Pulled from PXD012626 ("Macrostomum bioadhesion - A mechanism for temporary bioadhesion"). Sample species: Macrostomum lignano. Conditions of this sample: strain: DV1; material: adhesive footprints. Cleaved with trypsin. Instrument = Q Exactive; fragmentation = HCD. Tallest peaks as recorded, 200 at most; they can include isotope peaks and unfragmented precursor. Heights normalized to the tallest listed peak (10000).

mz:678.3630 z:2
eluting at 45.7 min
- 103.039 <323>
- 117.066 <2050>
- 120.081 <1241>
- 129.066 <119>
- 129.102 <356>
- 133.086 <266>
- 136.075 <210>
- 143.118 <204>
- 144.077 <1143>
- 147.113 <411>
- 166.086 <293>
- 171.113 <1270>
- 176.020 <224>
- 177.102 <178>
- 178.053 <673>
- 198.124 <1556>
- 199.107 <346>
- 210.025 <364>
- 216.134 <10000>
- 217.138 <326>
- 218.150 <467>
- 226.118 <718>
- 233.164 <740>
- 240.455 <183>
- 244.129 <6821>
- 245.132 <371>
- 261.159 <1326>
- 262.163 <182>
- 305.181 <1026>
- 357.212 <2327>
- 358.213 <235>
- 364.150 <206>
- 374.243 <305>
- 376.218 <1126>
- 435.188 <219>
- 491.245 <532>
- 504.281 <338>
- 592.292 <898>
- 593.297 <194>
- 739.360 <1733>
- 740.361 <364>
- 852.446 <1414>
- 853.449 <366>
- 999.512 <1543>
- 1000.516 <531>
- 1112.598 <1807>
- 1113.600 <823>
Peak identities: y1 +K at 147.11 | y2 +A at 218.15 | y3 +S at 305.18 | y4 +A at 376.22 | y5 +D at 491.25 | y6 +T at 592.29 | y7 +F at 739.36 | y8 +L at 852.45 | y9 +F at 999.51 | y10 +L at 1112.60 | b2 +(cam)-SV at 244.13 | b3 +L at 357.21 | b4 +F at 504.28 | y1-18 at 129.10 | b2-18 at 226.12 | a1 at 117.07 | a2 at 216.13 | int. LF-28 at 233.16 | int. LF at 261.16 | int. FTD at 364.15 | int. LFL at 374.24 | int. FTDA at 435.19 | immonium F at 120.08 | a2 M+1 at 217.14 | b2 M+1 at 245.13 | int. LF M+1 at 262.16 | b3 M+1 at 358.21 | y6 M+1 at 593.30 | y7 M+1 at 740.36 | y8 M+1 at 853.45 | y9 M+1 at 1000.52 | y10 M+1 at 1113.60
Matches: {"(cam)-SVLFLFTDASAK": "70%"}